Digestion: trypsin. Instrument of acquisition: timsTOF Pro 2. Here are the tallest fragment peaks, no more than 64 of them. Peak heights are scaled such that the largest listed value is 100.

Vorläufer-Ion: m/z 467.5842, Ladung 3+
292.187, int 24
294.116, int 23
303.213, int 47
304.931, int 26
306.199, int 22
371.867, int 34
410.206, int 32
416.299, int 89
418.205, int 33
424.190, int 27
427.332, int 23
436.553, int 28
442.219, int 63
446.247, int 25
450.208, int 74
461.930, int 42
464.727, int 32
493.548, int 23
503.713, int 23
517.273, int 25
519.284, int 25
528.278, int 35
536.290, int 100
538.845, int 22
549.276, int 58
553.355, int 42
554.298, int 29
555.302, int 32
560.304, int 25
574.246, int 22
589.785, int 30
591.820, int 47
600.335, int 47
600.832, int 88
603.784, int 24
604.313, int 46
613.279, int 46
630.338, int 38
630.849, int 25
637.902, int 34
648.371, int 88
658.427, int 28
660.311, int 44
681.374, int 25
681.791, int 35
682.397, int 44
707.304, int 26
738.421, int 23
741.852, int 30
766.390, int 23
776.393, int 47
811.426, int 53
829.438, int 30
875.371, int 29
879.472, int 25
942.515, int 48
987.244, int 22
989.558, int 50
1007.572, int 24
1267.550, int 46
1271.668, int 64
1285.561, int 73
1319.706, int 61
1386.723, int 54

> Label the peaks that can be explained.
y2 (303.213) | y3 (416.299) | y4 (553.355) | y5 (682.397) | y6 (829.438) | y7 (942.515) | y8++ (536.290) | y9++ (600.335) | y6-H2O (811.426) | y9-NH3++ (591.820) | b5-H2O (554.298) | precursor-CH4SO+++ (446.247)

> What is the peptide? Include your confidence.
SNKEIM[+15.9949]EHIRK
P(correct): 0.99
Next best: none close

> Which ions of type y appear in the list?
y2, y3, y4, y5, y6, y7, y8 and y9.

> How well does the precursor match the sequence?
The calculated m/z equals 467.5820; accordingly, the error equals +4.7 ppm.

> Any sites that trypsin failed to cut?
Number missed: 2, directly after K3 and R10.

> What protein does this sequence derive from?
Small ribosomal subunit protein mS25 (MRPS25, P82663), residues 94 to 104.